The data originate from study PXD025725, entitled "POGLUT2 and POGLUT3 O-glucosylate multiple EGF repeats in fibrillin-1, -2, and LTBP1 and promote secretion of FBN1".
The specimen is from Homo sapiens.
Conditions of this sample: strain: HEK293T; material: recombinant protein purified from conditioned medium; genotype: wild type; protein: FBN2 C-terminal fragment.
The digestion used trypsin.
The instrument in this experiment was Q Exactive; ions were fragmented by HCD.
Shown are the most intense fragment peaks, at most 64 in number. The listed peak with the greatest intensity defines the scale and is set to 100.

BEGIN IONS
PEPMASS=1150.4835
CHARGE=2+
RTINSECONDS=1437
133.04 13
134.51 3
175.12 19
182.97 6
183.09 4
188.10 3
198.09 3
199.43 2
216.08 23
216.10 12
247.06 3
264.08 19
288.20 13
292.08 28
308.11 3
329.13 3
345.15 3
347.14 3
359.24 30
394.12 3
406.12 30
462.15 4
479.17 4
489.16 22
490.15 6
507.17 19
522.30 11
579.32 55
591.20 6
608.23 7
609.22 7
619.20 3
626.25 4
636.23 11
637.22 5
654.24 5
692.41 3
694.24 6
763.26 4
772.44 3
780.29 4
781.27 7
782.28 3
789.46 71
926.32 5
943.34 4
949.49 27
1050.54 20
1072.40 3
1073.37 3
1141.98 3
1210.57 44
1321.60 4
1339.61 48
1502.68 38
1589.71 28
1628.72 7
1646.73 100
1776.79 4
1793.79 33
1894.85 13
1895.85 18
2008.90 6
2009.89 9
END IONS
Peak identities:
175.12: y1 +R
288.20: y2 +L
359.24: y3 +A
522.30: y4 +Y
579.32: y5 +G
692.41: y6 +I
789.46: y7 +P
949.49: y8 +C[+57.0215]
1050.54: y9 +T
1210.57: y10 +C[+57.0215]
1339.61: y11 +E
1502.68: y12 +Y
1589.71: y13 +S
1646.73: y14 +G
1793.79: y15 +F
1894.85: y16 +T
2008.90: y17 +N
292.08: b2 +C[+57.0215]M
406.12: b3 +N
507.17: b4 +T
654.24: b5 +F
772.44: y7-17
1321.60: y11-18
1628.72: y14-18
489.16: b4-18
636.23: b5-18
694.24: b6-17
780.29: b7-18
781.27: b7-17
943.34: b8-18
1073.37: b9-17
133.04: a1
264.08: a2
479.17: a4
626.25: a5
188.10: internal NT-28
198.09: internal NT-18
216.10: internal NT
329.13: internal MNT-18
347.14: internal MNT
1895.85: y16 M+1
2009.89: y17 M+1
Best candidate: C[+57.0215]MNTFGSYEC[+57.0215]TC[+57.0215]PIGYALR
Match confidence: very strong, 99%
Lower-ranked matches: none close
Chemical formula: C97H146N26O31S4
Calculated mass: 2298.9530 Da
Taxon: Homo sapiens
Precursor neutral mass: 2298.952 Da
Stretches of unproven order: C1-M2